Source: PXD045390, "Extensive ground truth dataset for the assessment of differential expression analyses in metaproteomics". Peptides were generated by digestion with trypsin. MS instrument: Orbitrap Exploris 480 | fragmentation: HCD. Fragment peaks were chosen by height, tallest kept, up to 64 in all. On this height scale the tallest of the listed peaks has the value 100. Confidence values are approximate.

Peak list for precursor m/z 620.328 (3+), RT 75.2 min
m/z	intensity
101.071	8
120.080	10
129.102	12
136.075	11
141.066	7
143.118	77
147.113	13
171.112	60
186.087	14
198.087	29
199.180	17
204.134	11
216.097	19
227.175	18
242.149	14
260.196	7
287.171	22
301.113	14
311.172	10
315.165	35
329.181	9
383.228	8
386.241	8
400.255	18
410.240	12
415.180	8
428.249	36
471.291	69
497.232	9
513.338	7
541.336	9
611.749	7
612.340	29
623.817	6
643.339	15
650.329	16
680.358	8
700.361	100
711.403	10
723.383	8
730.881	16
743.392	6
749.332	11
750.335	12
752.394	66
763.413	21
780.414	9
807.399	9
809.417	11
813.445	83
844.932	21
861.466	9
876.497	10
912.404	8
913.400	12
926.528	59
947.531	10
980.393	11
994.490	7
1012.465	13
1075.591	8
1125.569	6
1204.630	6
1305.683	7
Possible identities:
1) AVANPTTEQAILSEMRK: confident, 99%
Modifications: none
Theoretical neutral mass: 1857.9618 Da
Matched intensity: 30%
Precursor neutral mass: 1857.962 Da
Interpreted peaks:
143.118,a2
752.394,y13^2+
171.112,b2
763.413,y6
844.932,y15^2+
650.329,y5
242.149,b3
147.113,y1
129.102,y1-18
809.417,y14^2+
876.497,y7
947.531,y8
101.071,Q immonium
1075.591,y9
1305.683,y11
743.392,y13-18^2+
1204.630,y10
Likely also present: GSAVLIGGDPGIGK, charge 2, m/z 620.85; its peaks: y2 204.134, b3 216.097, b4 315.165, b5 428.249, y5 471.291, b6 541.336, y7 643.339, y8 700.361, y9 813.445, y10 926.528